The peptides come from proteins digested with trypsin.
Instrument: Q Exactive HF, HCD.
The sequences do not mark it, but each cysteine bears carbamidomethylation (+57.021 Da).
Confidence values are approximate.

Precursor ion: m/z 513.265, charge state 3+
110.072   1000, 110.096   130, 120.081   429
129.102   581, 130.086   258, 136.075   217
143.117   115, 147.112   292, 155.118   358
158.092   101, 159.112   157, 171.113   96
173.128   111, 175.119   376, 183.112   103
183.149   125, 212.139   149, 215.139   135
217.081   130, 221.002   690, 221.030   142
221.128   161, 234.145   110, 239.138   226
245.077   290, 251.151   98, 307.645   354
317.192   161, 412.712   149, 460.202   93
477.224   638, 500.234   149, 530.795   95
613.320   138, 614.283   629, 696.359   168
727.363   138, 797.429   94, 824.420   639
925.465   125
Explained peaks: 175.119 [y1] | 317.192 [y3] | 477.224 [y4] | 614.283 [y5] | 307.645 [y5 2+] | 727.363 [y6] | 824.420 [y7] | 412.712 [y7 2+] | 925.465 [y8] | 500.234 [b4] | 613.320 [b5] | 158.092 [y1-NH3] | 239.138 [b2-NH3] | 696.359 [b6-H2O] | 215.139 [internal LT] | 217.081 [internal DE-CO] | 245.077 [internal DE] | 251.151 [internal LH] | 110.072 [immonium H]
Top hit: [+26.0157]-TKDELTPLHCAAR - 0.80